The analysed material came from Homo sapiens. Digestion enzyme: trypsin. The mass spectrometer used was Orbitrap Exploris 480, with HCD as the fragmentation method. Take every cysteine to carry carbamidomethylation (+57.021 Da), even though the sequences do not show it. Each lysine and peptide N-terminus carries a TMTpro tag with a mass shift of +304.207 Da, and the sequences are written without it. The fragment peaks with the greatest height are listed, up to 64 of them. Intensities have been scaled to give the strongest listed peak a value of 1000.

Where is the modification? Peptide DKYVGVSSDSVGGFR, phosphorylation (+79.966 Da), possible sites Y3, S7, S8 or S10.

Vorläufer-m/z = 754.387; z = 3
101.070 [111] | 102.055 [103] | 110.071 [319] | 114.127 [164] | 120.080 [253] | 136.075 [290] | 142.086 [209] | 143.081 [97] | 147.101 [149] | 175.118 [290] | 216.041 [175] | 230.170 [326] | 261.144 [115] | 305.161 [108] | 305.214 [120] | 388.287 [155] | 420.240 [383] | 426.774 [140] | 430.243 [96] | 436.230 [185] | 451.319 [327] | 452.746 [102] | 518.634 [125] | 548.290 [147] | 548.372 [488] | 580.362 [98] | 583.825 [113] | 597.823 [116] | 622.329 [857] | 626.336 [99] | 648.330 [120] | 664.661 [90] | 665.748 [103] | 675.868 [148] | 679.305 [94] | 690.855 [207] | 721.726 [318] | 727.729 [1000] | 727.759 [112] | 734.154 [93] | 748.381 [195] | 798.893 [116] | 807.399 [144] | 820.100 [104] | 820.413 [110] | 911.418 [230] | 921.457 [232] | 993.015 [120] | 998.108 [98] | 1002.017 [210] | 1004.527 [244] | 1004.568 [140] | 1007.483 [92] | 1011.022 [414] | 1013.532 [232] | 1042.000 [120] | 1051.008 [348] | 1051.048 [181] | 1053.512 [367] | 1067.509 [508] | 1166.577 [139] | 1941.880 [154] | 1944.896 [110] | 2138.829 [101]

Supporting ion data: b6++ at 675.868, y9 at 911.418 and y11 at 1067.509. Fit: Y3, not S7. Modification at Y3 explains b6++ at 675.868, y9 at 911.418 and y11 at 1067.509; modification at S8 does not. With the modification on Y3 there is a fit to y6 at 622.329, y9 at 911.418 and y11 at 1067.509; with it on S10 there is not. The answer is Y3, corresponding to DKY(ph)VGVSSDSVGGFR.

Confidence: confident, 99%
Ions assigned: 120.080 [imm. F], 136.075 [imm. Y], 175.118 [y1], 216.041 [imm. Y(ph)], 305.161 [y2-NH3], 305.214 [cleaved tag], 420.240 [b1], 426.774 [b2++], 436.230 [y4], 548.290 [b3++], 597.823 [b4++], 622.329 [y6], 626.336 [b5++], 675.868 [b6++], 721.726 [prec-H3PO4+++], 748.381 [prec-H2O+++], 820.413 [b9++], 911.418 [y9], 921.457 [y14++], 1067.509 [y11], 1166.577 [y12]